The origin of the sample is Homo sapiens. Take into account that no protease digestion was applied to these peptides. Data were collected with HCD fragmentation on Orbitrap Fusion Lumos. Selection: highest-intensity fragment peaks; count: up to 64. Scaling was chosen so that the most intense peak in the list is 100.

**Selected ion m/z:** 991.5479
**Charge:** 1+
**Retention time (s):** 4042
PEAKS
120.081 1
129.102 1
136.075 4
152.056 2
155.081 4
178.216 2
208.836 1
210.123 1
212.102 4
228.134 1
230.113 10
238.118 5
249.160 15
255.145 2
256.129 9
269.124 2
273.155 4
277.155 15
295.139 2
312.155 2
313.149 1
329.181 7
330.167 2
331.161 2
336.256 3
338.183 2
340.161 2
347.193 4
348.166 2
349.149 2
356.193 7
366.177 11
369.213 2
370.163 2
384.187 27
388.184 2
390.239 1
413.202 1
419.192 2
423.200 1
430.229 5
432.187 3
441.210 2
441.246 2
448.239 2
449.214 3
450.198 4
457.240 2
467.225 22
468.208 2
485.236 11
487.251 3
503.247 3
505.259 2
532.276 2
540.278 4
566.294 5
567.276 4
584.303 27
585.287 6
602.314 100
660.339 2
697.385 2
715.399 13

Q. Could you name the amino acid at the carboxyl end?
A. Valine, i.e. V.

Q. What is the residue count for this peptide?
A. Length: 9 residues.

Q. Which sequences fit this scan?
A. YIIPGTQTV - 99%

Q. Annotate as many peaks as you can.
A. 136.075 is imm Y; 155.081 is internal PG; 212.102 is internal TQ-H2O; 230.113 is internal TQ; 238.118 is internal PGT-H2O; 249.160 is a2; 256.129 is internal PGT; 277.155 is b2; 313.149 is internal TQT-H2O; 329.181 is y3-H2O; 331.161 is internal TQT; 347.193 is y3; 369.213 is internal IPGT; 384.187 is internal PGTQ; 388.184 is internal GTQT; 390.239 is b3; 430.229 is y4-H2O; 448.239 is y4; 485.236 is internal PGTQT; 487.251 is y5-H2O; 505.259 is y5; 584.303 is y6-H2O; 585.287 is y6-NH3; 602.314 is y6; 697.385 is y7-H2O; 715.399 is y7

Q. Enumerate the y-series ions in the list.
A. y3, y4, y5, y6 and y7.